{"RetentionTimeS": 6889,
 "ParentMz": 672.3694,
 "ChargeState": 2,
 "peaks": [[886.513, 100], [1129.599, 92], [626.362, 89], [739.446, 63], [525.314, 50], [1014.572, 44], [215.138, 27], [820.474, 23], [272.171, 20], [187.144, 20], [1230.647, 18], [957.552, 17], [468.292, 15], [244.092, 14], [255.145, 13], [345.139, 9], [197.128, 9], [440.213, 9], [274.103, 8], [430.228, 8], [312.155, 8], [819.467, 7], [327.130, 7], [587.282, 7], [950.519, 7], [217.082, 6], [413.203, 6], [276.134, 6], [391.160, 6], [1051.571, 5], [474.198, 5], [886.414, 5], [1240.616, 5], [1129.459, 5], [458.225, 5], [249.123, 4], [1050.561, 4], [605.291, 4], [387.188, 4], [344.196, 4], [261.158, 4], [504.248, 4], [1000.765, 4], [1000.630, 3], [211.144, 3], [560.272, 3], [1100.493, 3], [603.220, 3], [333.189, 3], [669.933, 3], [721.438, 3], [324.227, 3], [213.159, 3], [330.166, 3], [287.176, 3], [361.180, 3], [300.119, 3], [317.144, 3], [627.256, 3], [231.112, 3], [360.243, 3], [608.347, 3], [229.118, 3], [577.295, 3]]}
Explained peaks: 187.144 a2; 197.128 b2-H2O; 215.138 b2; 217.082 internal-TD; 244.092 internal-DGA; 255.145 y2-NH3; 261.158 internal-FL; 272.171 y2; 274.103 internal-TDG; 276.134 internal-GAF; 312.155 b3-H2O; 330.166 b3; 345.139 internal-TDGA; 387.188 b4; 391.160 internal-DGAF; 430.228 a5; 440.213 b5-H2O; 458.225 b5; 468.292 y4; 525.314 y5; 577.295 a6; 587.282 b6-H2O; 605.291 b6; 608.347 y6-H2O; 626.362 y6; 721.438 y7-H2O; 739.446 y7; 886.513 y8; 957.552 y9; 1014.572 y10; 1129.599 y11; 1230.647 y12
Peptide: LTDGAFLTGPVPR
How sure: 0.99
Formula: C61H98N16O18; Precursor error: -0.2 ppm; Bonds covered: 10 of 12; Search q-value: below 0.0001; Protein: Metallo-beta-lactamase domain-containing protein (CT0187, Q8KFY3); Species: Chlorobaculum tepidum

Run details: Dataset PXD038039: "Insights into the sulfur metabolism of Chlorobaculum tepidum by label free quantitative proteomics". Species of origin: Chlorobaculum tepidum TLS. The protein sample was treated with trypsin for digestion. Ions fragmented via HCD.